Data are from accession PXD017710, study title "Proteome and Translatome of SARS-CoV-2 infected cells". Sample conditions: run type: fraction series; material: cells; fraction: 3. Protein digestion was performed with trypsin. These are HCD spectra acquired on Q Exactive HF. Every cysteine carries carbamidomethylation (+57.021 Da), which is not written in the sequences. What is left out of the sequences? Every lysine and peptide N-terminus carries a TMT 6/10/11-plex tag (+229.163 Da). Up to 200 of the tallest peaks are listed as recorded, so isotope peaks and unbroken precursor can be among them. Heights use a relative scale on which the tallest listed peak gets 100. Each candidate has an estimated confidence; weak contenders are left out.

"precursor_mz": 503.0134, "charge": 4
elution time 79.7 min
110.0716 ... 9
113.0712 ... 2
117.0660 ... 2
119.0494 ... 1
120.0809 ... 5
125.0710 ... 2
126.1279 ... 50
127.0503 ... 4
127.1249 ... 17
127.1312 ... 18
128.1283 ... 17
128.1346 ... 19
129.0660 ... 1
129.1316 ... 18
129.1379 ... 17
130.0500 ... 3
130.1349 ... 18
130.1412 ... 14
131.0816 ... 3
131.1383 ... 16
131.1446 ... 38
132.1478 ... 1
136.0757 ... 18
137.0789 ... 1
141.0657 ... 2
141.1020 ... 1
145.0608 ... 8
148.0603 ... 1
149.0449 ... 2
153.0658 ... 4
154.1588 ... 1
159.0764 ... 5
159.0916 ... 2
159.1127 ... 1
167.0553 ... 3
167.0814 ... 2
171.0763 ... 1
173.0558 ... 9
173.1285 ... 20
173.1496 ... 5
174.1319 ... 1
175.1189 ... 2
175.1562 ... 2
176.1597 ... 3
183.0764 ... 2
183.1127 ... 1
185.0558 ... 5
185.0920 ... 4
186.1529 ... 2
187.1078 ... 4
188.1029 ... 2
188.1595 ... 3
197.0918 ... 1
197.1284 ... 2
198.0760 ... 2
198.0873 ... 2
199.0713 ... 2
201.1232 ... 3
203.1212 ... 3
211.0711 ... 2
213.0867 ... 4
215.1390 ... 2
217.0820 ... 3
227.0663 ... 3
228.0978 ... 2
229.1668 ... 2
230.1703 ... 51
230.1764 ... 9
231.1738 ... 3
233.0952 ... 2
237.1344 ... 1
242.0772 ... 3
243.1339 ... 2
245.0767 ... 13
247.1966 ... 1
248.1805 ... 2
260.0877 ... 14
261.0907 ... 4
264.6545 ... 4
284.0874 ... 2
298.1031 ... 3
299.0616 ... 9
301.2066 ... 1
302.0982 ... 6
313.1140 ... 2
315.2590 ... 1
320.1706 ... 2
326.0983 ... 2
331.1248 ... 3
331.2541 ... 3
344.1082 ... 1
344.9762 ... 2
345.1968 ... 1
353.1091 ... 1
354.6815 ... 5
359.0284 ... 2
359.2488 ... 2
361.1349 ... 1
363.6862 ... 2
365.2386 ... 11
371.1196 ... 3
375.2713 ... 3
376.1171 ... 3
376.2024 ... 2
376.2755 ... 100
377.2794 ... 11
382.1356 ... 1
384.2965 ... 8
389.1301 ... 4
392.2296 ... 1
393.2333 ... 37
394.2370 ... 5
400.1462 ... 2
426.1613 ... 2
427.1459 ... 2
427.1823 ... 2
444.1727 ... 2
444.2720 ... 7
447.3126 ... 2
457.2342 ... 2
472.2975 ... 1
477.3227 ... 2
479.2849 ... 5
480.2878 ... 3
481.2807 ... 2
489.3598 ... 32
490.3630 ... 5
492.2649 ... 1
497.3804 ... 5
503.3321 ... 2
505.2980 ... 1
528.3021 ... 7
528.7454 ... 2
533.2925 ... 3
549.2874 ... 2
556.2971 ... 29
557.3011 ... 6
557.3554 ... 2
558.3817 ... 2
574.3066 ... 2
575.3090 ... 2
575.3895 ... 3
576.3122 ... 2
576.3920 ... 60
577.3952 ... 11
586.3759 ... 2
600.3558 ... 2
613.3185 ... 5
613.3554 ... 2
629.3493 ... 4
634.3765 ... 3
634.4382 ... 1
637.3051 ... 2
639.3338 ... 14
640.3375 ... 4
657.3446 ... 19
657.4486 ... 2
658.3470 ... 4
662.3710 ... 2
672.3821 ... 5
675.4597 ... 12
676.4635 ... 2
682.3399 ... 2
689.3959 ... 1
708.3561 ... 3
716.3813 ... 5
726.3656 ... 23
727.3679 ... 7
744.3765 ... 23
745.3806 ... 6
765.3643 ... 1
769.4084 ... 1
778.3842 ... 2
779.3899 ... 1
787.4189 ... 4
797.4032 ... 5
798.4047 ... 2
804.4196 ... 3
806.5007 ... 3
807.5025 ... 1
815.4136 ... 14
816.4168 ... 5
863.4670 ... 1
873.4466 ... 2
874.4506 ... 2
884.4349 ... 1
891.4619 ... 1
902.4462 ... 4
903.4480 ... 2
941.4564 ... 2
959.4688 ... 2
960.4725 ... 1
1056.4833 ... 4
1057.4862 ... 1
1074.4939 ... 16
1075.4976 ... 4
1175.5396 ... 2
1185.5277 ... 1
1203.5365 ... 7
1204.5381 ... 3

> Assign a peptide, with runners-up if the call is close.
YYTSASGDEMVSLK
Confidence: very high

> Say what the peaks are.
y1	376.2755
y3	576.3920
tag ion	230.1703
tag reporter	126.1279
tag reporter	131.1446
b1	393.2333
y2	489.3598
b2	556.2971
b4-H2O	726.3656
b4	744.3765
internal SL-CO	173.1285
b3	657.3446
tag reporter	128.1346
immonium Y	136.0757
tag reporter	127.1312
tag reporter	130.1349
tag reporter	129.1316
tag reporter	129.1379
tag reporter	127.1249
tag reporter	128.1283
b8	1074.4939
tag reporter	131.1383
b5	815.4136
b3-H2O	639.3338
internal SGD	260.0877
tag reporter	130.1412
internal DE	245.0767
y4	675.4597
a1	365.2386
y1 13C	377.2794
y3 13C	577.3952
internal GD	173.0558
internal SG	145.0608
b9	1203.5365
a2	528.3021
b4-H2O 13C	727.3679
b2 13C	557.3011
internal GDE	302.0982
b4 13C	745.3806
b5-H2O	797.4032
a4	716.3813
b5 13C	816.4168
internal SA	159.0764
b1 13C	394.2370
y2 13C	490.3630
b3 13C	658.3470
a3	629.3493
internal SG-H2O	127.0503
b6	902.4462
a5	787.4189
internal EM	261.0907
b8-H2O	1056.4833
internal SGDE	389.1301
b3-H2O 13C	640.3375
b8 13C	1075.4976
internal VS	187.1078
internal SA-CO	131.0816
y5	806.5007
b9 13C	1204.5381
internal SL	201.1232
internal DE-H2O	227.0663
internal SGD-H2O	242.0772
tag ion 13C	231.1738
internal DE-CO	217.0820
internal DEM	376.1171
internal ASGD	331.1248
b7	959.4688
y3-H2O	558.3817
y1-NH3	359.2488
a6	874.4506
b5-H2O 13C	798.4047
y4 13C	676.4635
internal SG-CO	117.0660
b6 13C	903.4480
internal SA-H2O	141.0657
a9	1175.5396
b7-H2O	941.4564
y4-H2O	657.4486
internal EM-CO	233.0952
internal GDE-H2O	284.0874
tag reporter 13C	132.1478
y5 13C	807.5025
b8-H2O 13C	1057.4862
internal SL-H2O	183.1127
internal SL-CO 13C	174.1319
b7 13C	960.4725
b9-H2O	1185.5277
internal VS-CO	159.1127
immonium Y 13C	137.0789
b6-H2O	884.4349